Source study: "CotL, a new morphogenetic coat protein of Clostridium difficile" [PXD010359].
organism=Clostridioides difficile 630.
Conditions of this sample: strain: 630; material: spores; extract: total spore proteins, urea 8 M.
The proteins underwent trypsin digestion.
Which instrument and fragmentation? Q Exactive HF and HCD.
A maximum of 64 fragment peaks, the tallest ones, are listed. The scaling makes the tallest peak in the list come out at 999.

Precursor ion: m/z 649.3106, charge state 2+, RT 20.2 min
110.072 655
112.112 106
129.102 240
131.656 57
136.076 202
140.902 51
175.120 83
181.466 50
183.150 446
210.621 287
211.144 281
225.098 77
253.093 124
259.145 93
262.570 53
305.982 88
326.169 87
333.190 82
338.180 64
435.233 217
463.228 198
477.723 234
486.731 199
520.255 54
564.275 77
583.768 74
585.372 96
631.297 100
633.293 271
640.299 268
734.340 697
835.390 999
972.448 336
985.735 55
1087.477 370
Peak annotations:
y_1: 175.120
y_3: 333.190
y_6: 633.293
y_7: 734.340
y_8: 835.390
y_9: 972.448
y_9(2+): 486.731
y_10: 1087.477
b_2: 211.144
b_3: 326.169
b_4: 463.228
b_5: 564.275
y_9-18(2+): 477.723
a_1: 112.112
a_2: 183.150
a_4: 435.233
prec-18(2+): 640.299
int. DH-28: 225.098
int. DH: 253.093
immonium H: 110.072
Potential peptides:
1. (+26)-IADHTTGNETGR (85%)
Modifications: an acetaldehyde adduct on the N-terminus; Calculated monoisotopic mass: 1296.6058 Da; Bond coverage: 7 of 11; Precursor neutral mass: 1296.607 Da; Stretches of unproven order: I1-A2, G7-E9, T10-G11